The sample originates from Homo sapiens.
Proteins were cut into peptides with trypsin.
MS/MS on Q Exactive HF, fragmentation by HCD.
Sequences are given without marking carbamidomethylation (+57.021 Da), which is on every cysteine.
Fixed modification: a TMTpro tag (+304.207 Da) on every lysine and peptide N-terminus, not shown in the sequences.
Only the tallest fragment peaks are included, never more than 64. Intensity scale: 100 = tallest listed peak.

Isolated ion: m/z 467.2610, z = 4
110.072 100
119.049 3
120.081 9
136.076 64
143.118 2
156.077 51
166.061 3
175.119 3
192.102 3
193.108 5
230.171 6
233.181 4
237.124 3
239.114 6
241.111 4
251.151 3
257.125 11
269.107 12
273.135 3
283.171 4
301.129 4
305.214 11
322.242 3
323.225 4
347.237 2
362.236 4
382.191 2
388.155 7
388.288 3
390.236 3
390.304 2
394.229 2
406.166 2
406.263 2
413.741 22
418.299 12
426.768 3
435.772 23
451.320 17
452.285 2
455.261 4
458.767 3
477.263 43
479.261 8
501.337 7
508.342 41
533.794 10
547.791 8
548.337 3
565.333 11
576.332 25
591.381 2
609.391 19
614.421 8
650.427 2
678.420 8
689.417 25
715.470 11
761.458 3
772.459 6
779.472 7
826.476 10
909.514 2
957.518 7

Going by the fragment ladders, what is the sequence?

Precursor m/z 467.2610 at 4+ works out to 1865.015 Da neutral mass.

y series, C-terminal residue first, counted from water plus a proton (19.018):
y1 451.320: +432.302 = K(+304.21)
y2 508.342: +57.022 = G
y3 609.391: +101.049 = T
y4 772.459: +163.068 = Y
y5 909.514: +137.055 = H
From the final y ion to the full peptide (MH+): 956.51 = an open gap

b series, read from the N-terminus, starting from a proton (1.007):
b1 362.236: +361.229 = G with the terminal +304.21
b2 477.263: +115.027 = D
b3 576.332: +99.069 = V
b4 689.417: +113.085 = L/I
b5 826.476: +137.059 = H
b6 957.518: +131.042 = M

Assigned peptide GDVLHMHYTGK, theoretical mass 1865.011 Da. The mass differences alone cannot distinguish L from I.

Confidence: 99%
Peak labels: 110.072 -> immonium H, 136.076 -> immonium Y, 241.111 -> internal HM-CO, 251.151 -> internal LH, 269.107 -> internal HM, 273.135 -> internal HY-CO, 301.129 -> internal HY, 305.214 -> whole tag, 362.236 -> b1, 382.191 -> internal LHM, 406.166 -> internal HMH, 413.741 -> b5^2, 451.320 -> y1, 455.261 -> y5^2, 477.263 -> b2, 479.261 -> b6^2, 508.342 -> y2, 547.791 -> b7^2, 548.337 -> a3, 576.332 -> b3, 591.381 -> y3-H2O, 609.391 -> y3, 689.417 -> b4, 772.459 -> y4, 826.476 -> b5, 909.514 -> y5, 957.518 -> b6